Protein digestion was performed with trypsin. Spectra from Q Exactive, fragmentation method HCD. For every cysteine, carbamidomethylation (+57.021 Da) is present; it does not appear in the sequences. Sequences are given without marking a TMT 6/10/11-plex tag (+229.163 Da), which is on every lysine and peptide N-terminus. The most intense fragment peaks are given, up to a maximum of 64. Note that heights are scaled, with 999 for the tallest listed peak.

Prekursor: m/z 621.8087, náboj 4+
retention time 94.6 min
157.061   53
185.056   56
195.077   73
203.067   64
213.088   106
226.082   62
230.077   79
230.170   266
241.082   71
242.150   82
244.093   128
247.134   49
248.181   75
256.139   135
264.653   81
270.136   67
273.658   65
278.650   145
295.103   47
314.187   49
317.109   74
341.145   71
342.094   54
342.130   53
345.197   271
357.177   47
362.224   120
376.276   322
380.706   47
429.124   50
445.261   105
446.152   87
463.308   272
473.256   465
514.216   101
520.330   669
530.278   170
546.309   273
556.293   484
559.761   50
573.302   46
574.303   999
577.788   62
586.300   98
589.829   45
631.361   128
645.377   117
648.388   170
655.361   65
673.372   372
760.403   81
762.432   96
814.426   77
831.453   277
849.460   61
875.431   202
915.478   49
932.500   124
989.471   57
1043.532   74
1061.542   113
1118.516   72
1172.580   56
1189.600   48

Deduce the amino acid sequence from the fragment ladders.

Given a precursor m/z of 621.8087 and a charge of 4+, the neutral mass equals 2483.206 Da.

y ions in order from the C-terminus, measured from water plus a proton (19.018):
y1 376.276: +357.258 = K(+229.16)
y2 463.308: +87.032 = S
y3 520.330: +57.022 = G
y4 648.388: +128.058 = Q
y5 762.432: +114.044 = N
y6 849.460: +87.028 = S
Whole peptide (MH+) minus the last y ion: 1634.75 = an open gap

b ladder, read from the N-terminal end, beginning with a proton (1.007):
b1 345.197: +344.190 = D with the terminal +229.16
b2 473.256: +128.059 = Q
b3 574.303: +101.047 = T
b4 673.372: +99.069 = V
b5 760.403: +87.031 = S
b6 875.431: +115.028 = D
b7 989.471: +114.040 = N
b8 1118.516: +129.045 = E

Across the two ladders, b 1118.516 to the complement of y 849.460: 517.24 = an open gap

From these steps alone: DQTVSDNE[517.24]SNQGSK.

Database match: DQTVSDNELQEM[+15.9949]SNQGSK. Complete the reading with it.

Gap 517.24 -> LQEM[+15.9949] (517.221)
The peptide's calculated mass is 2483.185 Da.

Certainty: 0.90
What each peak is: y1 (376.276) | y2 (463.308) | y3 (520.330) | y4 (648.388) | y5 (762.432) | y6 (849.460) | b1 (345.197) | b2 (473.256) | b3 (574.303) | b4 (673.372) | b5 (760.403) | b6 (875.431) | b7 (989.471) | b8 (1118.516) | y4-NH3 (631.361) | y6-H2O (831.453) | y7-CH4SO (932.500) | y8-CH4SO (1061.542) | y9-CH4SO (1189.600) | b3-H2O (556.293) | b4-H2O (655.361) | a2 (445.261) | a3 (546.309) | a4 (645.377) | internal SD-H2O (185.056) | internal SD (203.067) | internal NE-H2O (226.082) | internal DN (230.077) | internal LQ (242.150) | internal NE (244.093) | internal SDN (317.109) | internal NEL (357.177) | internal SDNE (446.152) | tag ion (230.170)